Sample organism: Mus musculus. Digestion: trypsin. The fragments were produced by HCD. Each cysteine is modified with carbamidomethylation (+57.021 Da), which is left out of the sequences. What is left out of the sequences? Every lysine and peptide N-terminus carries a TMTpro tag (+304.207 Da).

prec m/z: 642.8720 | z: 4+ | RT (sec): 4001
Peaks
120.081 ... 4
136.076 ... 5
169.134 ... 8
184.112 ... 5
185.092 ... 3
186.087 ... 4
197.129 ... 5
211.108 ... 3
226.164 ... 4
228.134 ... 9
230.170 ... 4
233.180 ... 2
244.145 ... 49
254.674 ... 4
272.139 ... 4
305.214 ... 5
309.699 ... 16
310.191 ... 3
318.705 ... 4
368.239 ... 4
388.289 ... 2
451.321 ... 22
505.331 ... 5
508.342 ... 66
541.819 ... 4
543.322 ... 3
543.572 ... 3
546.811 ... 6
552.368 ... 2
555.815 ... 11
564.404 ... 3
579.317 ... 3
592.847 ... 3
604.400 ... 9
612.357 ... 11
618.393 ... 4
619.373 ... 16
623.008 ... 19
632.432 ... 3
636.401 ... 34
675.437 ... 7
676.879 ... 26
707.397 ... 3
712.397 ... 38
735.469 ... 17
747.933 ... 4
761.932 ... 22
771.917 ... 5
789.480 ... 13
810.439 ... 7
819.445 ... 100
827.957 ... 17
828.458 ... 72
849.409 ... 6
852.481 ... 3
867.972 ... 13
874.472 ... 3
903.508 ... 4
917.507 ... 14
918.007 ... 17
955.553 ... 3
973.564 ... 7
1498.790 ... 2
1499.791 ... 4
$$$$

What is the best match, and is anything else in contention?
SLVANPSHLEAVDPVVQGK (very high)

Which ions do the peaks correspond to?
m/z 451.321: y1 +K
m/z 226.164: y1(2+)
m/z 508.342: y2 +G
m/z 254.674: y2(2+)
m/z 636.401: y3 +Q
m/z 318.705: y3(2+)
m/z 735.469: y4 +V
m/z 368.239: y4(2+)
m/z 505.331: b2 +SL
m/z 604.400: b3 +V
m/z 675.437: b4 +A
m/z 789.480: b5 +N
m/z 973.564: b7 +PS
m/z 555.815: b8(2+) +H
m/z 612.357: b9(2+) +L
m/z 676.879: b10(2+) +E
m/z 712.397: b11(2+) +A
m/z 761.932: b12(2+) +V
m/z 819.445: b13(2+) +D
m/z 867.972: b14(2+) +P
m/z 917.507: b15(2+) +V
m/z 618.393: y3-18
m/z 619.373: y3-17
m/z 310.191: y3-17(2+)
m/z 955.553: b7-18
m/z 546.811: b8-18(2+)
m/z 810.439: b13-18(2+)
m/z 169.134: PV-28 internal
m/z 185.092: PS internal
m/z 186.087: AN internal
m/z 197.129: PV internal
m/z 228.134: VQ internal
m/z 305.214: tag ion
m/z 918.007: b15(2+) M+1

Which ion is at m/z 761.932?
What appears at m/z 761.932 is b12(2+), namely the first 12 residues (SLVANPSHLEAV), charge 2+.

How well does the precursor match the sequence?
Calculated m/z 642.8715 implies an error of +0.8 ppm.

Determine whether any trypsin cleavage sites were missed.
No, none.